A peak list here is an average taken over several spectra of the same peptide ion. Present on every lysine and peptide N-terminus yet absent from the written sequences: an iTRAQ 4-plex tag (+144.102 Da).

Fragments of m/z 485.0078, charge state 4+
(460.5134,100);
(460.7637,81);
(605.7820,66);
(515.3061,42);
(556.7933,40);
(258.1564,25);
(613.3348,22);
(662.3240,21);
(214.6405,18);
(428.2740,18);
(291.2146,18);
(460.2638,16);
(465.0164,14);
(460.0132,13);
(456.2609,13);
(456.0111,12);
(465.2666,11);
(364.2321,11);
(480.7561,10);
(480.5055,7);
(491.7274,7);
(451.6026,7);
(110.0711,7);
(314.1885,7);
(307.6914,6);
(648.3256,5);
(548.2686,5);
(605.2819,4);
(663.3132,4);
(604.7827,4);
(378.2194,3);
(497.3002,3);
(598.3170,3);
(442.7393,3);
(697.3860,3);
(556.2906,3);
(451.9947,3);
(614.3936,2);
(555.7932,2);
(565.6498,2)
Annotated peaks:
| m/z | ion |
|---|---|
| 110.0711 | imm. H |
| 214.6405 | y2++ |
| 258.1564 | y3++ |
| 291.2146 | y1 |
| 307.6914 | y4++ |
| 314.1885 | b5-H3PO4++ |
| 364.2321 | y5++ |
| 378.2194 | b6-H3PO4++ |
| 428.2740 | y2 |
| 442.7393 | b7-H3PO4++ |
| 460.5134 | precursor-H3PO4++++ |
| 460.7637 | precursor-H3PO4++++ iso1 |
| 480.5055 | precursor-H2O++++ |
| 480.7561 | precursor-NH3++++ |
| 491.7274 | b7++ |
| 497.3002 | y3-H2O |
| 515.3061 | y3 |
| 548.2686 | b8++ |
| 556.7933 | b9-H3PO4++ |
| 605.7820 | b9++ |
| 613.3348 | b10-H3PO4++ |
| 662.3240 | b10++ |
Sequence: SGRLS(+79.97)QELDLVSHK 55% / S(+79.97)GRLSQELDLVSHK 45%
Localization is not certain.

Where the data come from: Biological source: Mus musculus. Fragmentation | HCD.